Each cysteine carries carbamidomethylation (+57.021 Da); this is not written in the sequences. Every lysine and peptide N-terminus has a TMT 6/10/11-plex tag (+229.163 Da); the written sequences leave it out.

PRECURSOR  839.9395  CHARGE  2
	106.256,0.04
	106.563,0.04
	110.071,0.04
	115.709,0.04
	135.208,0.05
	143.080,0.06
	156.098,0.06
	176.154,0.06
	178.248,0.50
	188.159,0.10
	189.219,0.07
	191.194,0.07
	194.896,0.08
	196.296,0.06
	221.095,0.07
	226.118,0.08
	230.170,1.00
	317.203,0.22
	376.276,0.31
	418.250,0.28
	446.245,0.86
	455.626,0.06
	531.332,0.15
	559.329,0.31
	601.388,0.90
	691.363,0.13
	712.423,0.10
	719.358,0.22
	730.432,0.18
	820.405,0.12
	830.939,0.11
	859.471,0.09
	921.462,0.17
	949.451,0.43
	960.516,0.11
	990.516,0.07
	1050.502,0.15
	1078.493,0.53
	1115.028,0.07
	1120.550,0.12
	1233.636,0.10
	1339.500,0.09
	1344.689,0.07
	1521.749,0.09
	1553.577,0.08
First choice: SEICTEEPQK, probability 99%
Formula: C65[13C]8H121N15[15N]2O25S; Monoisotopic mass: 1677.8649 Da; Explained intensity: 78%; Bonds covered: 8 of 9; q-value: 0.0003; From protein: Biorientation of chromosomes in cell division protein 1-like 1 (BOD1L1, Q8NFC6); Species: Homo sapiens; Order not fixed by the main ion series: P8-Q9
Interpreted peaks:
mz,ion
226.118,internal-PQ
230.170,cleaved tag
317.203,b1
376.276,y1
418.250,a2
446.245,b2
531.332,a3
559.329,b3
601.388,y3
691.363,a4
712.423,y4-H2O
719.358,b4
730.432,y4
820.405,b5
830.939,parent-H2O++
859.471,y5
921.462,a6
949.451,b6
960.516,y6
1050.502,a7
1078.493,b7
1120.550,y7
1233.636,y8

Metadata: In terms of species, the sample is from Homo sapiens. Sample details: material: secretome (cell culture supernatant). Protein cleavage by trypsin. Data were collected on Q Exactive.